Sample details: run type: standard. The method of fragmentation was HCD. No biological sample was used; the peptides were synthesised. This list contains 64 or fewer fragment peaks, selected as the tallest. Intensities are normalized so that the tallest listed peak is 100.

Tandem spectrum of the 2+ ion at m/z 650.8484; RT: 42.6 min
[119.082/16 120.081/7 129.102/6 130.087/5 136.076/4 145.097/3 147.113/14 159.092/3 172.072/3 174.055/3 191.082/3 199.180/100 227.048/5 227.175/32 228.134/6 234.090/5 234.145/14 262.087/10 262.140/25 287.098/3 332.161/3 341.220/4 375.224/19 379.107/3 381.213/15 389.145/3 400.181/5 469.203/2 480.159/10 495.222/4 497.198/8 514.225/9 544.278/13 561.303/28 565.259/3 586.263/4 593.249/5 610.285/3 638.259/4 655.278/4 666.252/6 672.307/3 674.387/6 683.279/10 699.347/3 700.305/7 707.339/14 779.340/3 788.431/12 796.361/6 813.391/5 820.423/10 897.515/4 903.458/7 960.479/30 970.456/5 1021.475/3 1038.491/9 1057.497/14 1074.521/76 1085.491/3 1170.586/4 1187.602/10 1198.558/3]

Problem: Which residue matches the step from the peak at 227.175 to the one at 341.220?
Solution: For a gap of 114.045, the match is asparagine (N), with residue mass 114.043.

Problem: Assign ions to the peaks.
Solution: 147.113 = y1 +K; 262.140 = y2 +D; 375.224 = y3 +I; 561.303 = y4 +W; 674.387 = y5 +L; 788.431 = y6 +N; 903.458 = y7 +D; 960.479 = y8 +G; 1074.521 = y9 +N; 1187.602 = y10 +L; 227.175 = b2 +LL; 341.220 = b3 +N; 129.102 = y1-H2O; 130.087 = y1-NH3; 544.278 = y4-NH3; 1057.497 = y9-NH3; 1170.586 = y10-NH3; 381.213 = b4-NH3; 610.285 = b6-NH3; 199.180 = a2; 172.072 = NG internal; 228.134 = LN internal; 287.098 = NGD internal; 400.181 = LNGD internal; 159.092 = immonium W

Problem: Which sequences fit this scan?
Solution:
#1 LLNGDNLWIDK - very strong, 99%

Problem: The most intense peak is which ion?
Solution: The peak at m/z 199.180 belongs to a2, i.e. the first 2 residues (LL), charge 1+, minus CO.